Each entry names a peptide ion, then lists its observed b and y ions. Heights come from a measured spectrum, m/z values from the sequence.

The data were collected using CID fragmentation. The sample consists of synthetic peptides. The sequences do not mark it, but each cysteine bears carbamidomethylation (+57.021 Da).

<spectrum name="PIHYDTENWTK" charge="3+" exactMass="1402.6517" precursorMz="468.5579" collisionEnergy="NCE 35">
<masses>313.650 548.283 778.373 428.695 677.325 348.203 364.174 528.735 626.293 434.240 389.690 653.807 893.400 248.160 485.717 597.265 629.280 256.137 511.266 578.757 727.341 856.384 147.113 970.427 274.645</masses>
<heights>100 56 38 32 24 22 22 20 16 14 12 12 10 8 8 8 8 6 6 6 6 6 4 4 2</heights>
<label>"b5++" "y4+" "y6+" "b7++" "y5+" "b3+" "b6++" "y8++" "b5+" "y3+" "y6++" "y10++" "y7+" "y2+" "b8++" "y9++" "b10++" "b4++" "b4+" "b9++" "b6+" "b7+" "y1+" "b8+" "y4++"</label>
</spectrum>

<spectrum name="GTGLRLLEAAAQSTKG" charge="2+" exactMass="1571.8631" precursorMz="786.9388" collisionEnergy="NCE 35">
<masses>711.451 1181.664 982.568 1053.605 840.494 749.423 1369.743 911.531 733.384 758.428 1268.696 598.367 591.310 662.347 392.214 685.375 862.427 485.283 527.306 707.904 1088.595 491.788 520.273 634.852 975.511 622.852 305.182 456.269 679.394 488.259 544.801 367.196</masses>
<heights>100 99 78 78 68 64 57 44 40 38 36 34 31 18 17 14 14 13 13 12 12 10 10 10 10 8 6 6 6 3 3 1</heights>
<label>"b7+" "b12+" "b10+" "b11+" "b8+" "b15++" "b14+" "b9+" "y8+" "y15++" "b13+" "b6+" "y6+" "y7+" "y4+" "b14++" "y9+" "b5+" "b11++" "y14++" "y11+" "b10++" "y5+" "b13++" "y10+" "y12++" "y3+" "b9++" "y13++" "y10++" "y11++" "y8++"</label>
</spectrum>

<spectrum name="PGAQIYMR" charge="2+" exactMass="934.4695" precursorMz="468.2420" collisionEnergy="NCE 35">
<masses>838.424 582.307 710.365 781.403 354.177 226.119 155.081 175.119 306.159 630.325 761.365 391.205</masses>
<heights>100 84 59 52 40 29 22 21 19 10 10 3</heights>
<label>"y7+" "y4+" "y5+" "y6+" "b4+" "b3+" "b2+" "y1+" "y2+" "b6+" "b7+" "y6++"</label>
</spectrum>

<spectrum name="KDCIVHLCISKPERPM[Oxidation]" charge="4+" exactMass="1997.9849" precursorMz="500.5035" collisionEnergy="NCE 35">
<masses>623.818 484.588 645.302 323.155 585.962 570.289 263.106 692.347 567.276 416.214 461.901 579.636 677.852 377.189 741.881 548.250 611.987 613.805 616.312 487.260 513.747 753.371 166.053 419.207 798.423 274.628 387.202 433.731 517.244 342.833 409.539 430.718 532.618 773.397 860.429 866.455 378.520 452.237</masses>
<heights>100 57 37 30 19 18 17 16 13 11 11 10 10 9 9 8 8 8 7 5 5 5 4 4 4 3 3 3 3 2 2 2 2 2 2 2 1 1</heights>
<label>"y10++" "b12+++" "y5+" "y5++" "y14+++" "b9++" "y2+" "y11++" "y9++" "y10+++" "y11+++" "b14+++" "b11++" "b6++" "y12++" "y4+" "b15+++" "b10++" "b5+" "y8++" "b8++" "b6+" "y1+" "y3+" "y13++" "y4++" "y6++" "b7++" "b4+" "b8+++" "b10+++" "y7++" "y13+++" "y6+" "y7+" "b7+" "y9+++" "b11+++"</label>
</spectrum>

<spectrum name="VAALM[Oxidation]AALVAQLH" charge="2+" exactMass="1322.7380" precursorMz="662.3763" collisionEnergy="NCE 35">
<masses>468.257 856.496 822.483 567.325 969.519 757.428 751.446 680.409 927.533 644.344 541.805 397.219 573.307 577.324 502.269 269.161 1168.676 242.150 485.263 1055.592 355.234 1082.603 1153.640 612.842</masses>
<heights>100 73 63 58 55 54 50 45 35 33 28 25 23 18 17 10 10 8 8 8 7 7 7 5</heights>
<label>"y4+" "b9+" "y8+" "y5+" "y9+" "b8+" "y7+" "y6+" "b10+" "b7+" "y10++" "y3+" "b6+" "y11++" "b5+" "y2+" "b12+" "b3+" "y9++" "b11+" "b4+" "y10+" "y11+" "y12++"</label>
</spectrum>

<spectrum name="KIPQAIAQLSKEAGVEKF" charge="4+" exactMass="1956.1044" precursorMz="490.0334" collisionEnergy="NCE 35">
<masses>654.388 653.854 460.273 579.314 618.335 436.594 718.417 473.933 554.306 326.213 651.419 598.016 361.732 479.280 538.335 423.224 572.649 522.292 555.317 689.906 497.764 454.248 412.559 512.303 166.086 425.761 710.396 482.303 467.298 589.866 745.914 832.473 290.160 393.580 650.351 242.186 261.650 325.679 525.819 610.344 767.951 269.671 369.873 722.456 234.152 294.181 390.200 779.393 850.515 540.298</masses>
<heights>100 66 60 41 36 32 30 26 25 23 23 22 20 20 19 16 14 13 13 13 12 11 10 10 9 9 9 8 7 7 7 7 5 5 5 4 4 4 4 4 4 3 3 3 2 2 2 2 2 1</heights>
<label>"b12++" "y12++" "b13+++" "y5+" "y11++" "b12+++" "b14++" "y13+++" "y10++" "b6++" "b6+" "b17+++" "b7++" "b14+++" "b5+" "y3+" "y16+++" "y4+" "b16+++" "b13++" "y9++" "y8++" "y11+++" "b15+++" "y1+" "b8++" "y13++" "b9++" "b4+" "b11++" "y14++" "b16++" "y5++" "b11+++" "y6+" "b2+" "y4++" "y6++" "b10++" "y17+++" "b15++" "b5++" "y10+++" "b7+" "b4++" "y2+" "y7++" "y7+" "b8+" "y15+++"</label>
</spectrum>

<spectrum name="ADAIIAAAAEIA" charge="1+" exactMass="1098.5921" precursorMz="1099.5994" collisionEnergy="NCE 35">
<masses>1010.552 897.468 768.425 697.388 626.351</masses>
<heights>100 55 11 7 3</heights>
<label>"b11+" "b10+" "b9+" "b8+" "b7+"</label>
</spectrum>

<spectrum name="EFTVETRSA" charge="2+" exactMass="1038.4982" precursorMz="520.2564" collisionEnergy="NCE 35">
<masses>475.733 563.278 434.236 662.347 763.394 333.188 477.234 331.677 455.735 277.118 177.087 382.201 432.217 606.277 863.426 707.325 217.622 378.166 950.458</masses>
<heights>100 61 50 18 14 12 11 9 9 8 5 5 5 5 5 3 2 2 1</heights>
<label>"b8++" "y5+" "y4+" "y6+" "y7+" "y3+" "b4+" "y6++" "y8++" "b2+" "y2+" "y7++" "b7++" "b5+" "b7+" "b6+" "y4++" "b3+" "b8+"</label>
</spectrum>

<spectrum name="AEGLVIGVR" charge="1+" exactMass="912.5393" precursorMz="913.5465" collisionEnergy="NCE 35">
<masses>713.467 470.261 371.193 640.366 739.435 444.293 583.345 331.209 543.361 842.509</masses>
<heights>100 5 3 3 3 2 2 1 1 1</heights>
<label>"y7+" "b5+" "b4+" "b7+" "b8+" "y4+" "b6+" "y3+" "y5+" "y8+"</label>
</spectrum>